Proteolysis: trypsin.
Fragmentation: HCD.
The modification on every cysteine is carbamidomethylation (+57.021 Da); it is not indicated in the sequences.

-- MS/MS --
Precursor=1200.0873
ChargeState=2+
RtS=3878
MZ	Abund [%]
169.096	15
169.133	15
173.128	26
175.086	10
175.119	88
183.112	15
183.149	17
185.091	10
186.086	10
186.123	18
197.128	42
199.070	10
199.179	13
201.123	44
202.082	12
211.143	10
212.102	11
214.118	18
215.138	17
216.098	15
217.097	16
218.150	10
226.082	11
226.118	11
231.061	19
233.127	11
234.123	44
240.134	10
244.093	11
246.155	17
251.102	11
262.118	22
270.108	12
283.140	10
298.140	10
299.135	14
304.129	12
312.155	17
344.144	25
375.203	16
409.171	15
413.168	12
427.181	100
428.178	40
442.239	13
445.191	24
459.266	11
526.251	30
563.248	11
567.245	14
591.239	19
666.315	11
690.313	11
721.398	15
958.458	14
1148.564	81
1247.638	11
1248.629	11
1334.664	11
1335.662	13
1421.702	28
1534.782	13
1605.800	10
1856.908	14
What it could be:
1. DDITVYSALSSVPSNEYVNVAR, probability 99%
Error: -2.2 ppm | Explained intensity: 45% | Bond coverage: 12 of 21 | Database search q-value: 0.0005 | Measured neutral mass: 2398.160 Da
Ions assigned:
| m/z | ion |
|---|---|
| 427.18 | b4-H2O |
| 175.12 | y1 |
| 1148.56 | y10 |
| 428.18 | int PSNE |
| 526.25 | b5-H2O |
| 1421.70 | y13 |
| 344.14 | b3 |
| 445.19 | b4 |
| 231.06 | b2 |
| 591.24 | int PSNEY |
| 246.16 | y2 |
| 721.40 | y6 |
| 299.14 | int PSN |
| 1335.66 | y12 isotope |
| 442.24 | y4-NH3 |
| 1534.78 | y14 |
| 1334.66 | y12 |
| 459.27 | y4 |
| 1247.64 | y11 |